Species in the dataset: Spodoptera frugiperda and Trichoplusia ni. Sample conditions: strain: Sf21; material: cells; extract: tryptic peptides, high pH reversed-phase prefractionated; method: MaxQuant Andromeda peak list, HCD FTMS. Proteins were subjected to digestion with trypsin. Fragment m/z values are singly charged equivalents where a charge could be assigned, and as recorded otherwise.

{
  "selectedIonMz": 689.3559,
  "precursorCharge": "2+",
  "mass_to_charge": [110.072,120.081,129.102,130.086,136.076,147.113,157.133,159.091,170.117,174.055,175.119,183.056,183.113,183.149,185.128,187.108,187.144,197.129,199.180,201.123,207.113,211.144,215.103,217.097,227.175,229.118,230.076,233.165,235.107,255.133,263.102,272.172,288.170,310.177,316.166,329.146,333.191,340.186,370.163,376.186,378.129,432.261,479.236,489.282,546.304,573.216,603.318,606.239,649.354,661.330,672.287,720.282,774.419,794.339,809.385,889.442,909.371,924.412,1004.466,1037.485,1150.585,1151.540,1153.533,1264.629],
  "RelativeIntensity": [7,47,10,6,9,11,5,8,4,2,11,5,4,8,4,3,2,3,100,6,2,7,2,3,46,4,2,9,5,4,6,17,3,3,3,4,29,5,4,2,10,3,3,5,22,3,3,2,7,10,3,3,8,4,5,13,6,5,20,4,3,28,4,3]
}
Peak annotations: 147.11 y(1), 333.19 y(2), 432.26 y(3), 489.28 y(4), 546.30 y(5), 661.33 y(6), 774.42 y(7), 1004.47 y(9), 1151.54 y(10), 1264.63 y(11), 227.18 b(2), 129.10 y(1)-H2O, 130.09 y(1)-NH3, 316.17 y(2)-NH3, 199.18 a(2), 201.12 internal DL-CO, 229.12 internal DL, 230.08 internal DGG, 235.11 internal FD-CO, 263.10 internal FD, 329.15 internal DGGV, 376.19 internal LFD, 378.13 internal FDD, 120.08 Imm-F, 159.09 Imm-W
Top hit: ILFDDLDGGVWK (very strong)
Mods: none | Error: -0.3 ppm | Protein match: Alpha-mannosidase (LOC118275542, A0A9R0DQQ8) | Neutral mass: 1376.697 Da | Residues whose order the peaks leave open: none